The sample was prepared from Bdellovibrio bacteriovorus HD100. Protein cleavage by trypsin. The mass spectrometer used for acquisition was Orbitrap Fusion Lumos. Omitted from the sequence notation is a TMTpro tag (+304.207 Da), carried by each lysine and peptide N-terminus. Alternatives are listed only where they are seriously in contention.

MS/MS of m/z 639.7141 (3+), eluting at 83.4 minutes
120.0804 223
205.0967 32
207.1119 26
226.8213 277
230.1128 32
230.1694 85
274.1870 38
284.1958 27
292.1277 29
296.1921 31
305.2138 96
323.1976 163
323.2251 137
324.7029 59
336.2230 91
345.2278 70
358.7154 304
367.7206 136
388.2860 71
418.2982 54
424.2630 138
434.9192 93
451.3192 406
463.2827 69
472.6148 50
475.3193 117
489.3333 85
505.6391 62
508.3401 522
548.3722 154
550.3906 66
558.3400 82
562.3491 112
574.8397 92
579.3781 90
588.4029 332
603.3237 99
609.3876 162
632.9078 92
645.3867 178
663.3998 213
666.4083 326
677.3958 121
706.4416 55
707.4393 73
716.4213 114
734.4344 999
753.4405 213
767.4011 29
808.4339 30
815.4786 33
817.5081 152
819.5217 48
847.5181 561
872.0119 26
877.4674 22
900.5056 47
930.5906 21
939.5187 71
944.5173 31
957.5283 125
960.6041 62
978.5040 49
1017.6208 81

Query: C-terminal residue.
That is lysine (K).

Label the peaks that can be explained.
120.0804 -> imm. F, 205.0967 -> GF internal, 284.1958 -> IIG internal, 292.1277 -> GFS internal, 296.1921 -> y3-18^2, 305.2138 -> cleaved tag, 324.7029 -> y4-18^2, 451.3192 -> y1, 508.3401 -> y2, 562.3491 -> b3, 609.3876 -> y3, 645.3867 -> b4-18, 663.3998 -> b4, 666.4083 -> y4, 706.4416 -> a5, 716.4213 -> b5-18, 734.4344 -> b5, 753.4405 -> y5, 819.5217 -> a6, 847.5181 -> b6, 900.5056 -> y6, 939.5187 -> y7-18, 957.5283 -> y7, 960.6041 -> b7, 1017.6208 -> b8

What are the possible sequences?
GSLTAIIGFSGTGK (98%)

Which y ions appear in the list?
y1, y2, y3, y4, y5, y6 and y7.

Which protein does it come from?
ABC-type organic solvent transport system ATP-binding protein (Bd3121, Q6MIN2), residues 34 to 47.

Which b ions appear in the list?
b3, b4, b5, b6, b7 and b8.

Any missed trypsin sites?
No.